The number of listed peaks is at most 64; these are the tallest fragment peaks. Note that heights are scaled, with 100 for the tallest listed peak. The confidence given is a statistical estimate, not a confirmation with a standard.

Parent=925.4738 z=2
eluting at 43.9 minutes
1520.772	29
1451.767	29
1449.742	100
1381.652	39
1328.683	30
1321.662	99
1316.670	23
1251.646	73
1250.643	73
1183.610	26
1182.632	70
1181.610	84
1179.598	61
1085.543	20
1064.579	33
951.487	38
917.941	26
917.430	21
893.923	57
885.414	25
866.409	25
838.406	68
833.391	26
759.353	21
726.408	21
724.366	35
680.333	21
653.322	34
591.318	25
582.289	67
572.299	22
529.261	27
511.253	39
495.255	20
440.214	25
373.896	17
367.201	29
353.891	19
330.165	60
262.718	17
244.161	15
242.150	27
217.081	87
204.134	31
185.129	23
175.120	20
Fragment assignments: internal LA 185.13, y2 204.13, b2 217.08, internal LAG 242.15, b3 330.17, y3 367.20, b5-H2O 440.21, y4 495.26, b6-H2O 511.25, b6 529.26, y5 582.29, y6 653.32, y7 724.37, y8 838.41, y9 951.49, y10 1064.58, y11 1179.60, y12 1250.64, y12 M+1 1251.65, y13 1321.66, y15 1449.74, y16 1520.77
Interpretation: SELAGAAADLLNAASQYGK
Estimated probability: 0.90
Chemical formula: C79H128N22O29
Precursor error: +6.1 ppm
Intensity explained: 61%
Bond coverage: 15 of 18
Measured neutral mass: 1848.933 Da

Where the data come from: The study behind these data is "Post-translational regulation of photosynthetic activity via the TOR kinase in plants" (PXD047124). Organism(s): Nicotiana benthamiana. Sample details: material: leaf; treatment: biotin labelling; extract: streptavidin enrichment of biotinylated proteins. Cleavage enzyme: trypsin. Tandem mass spectra were obtained on Q Exactive by means of HCD fragmentation.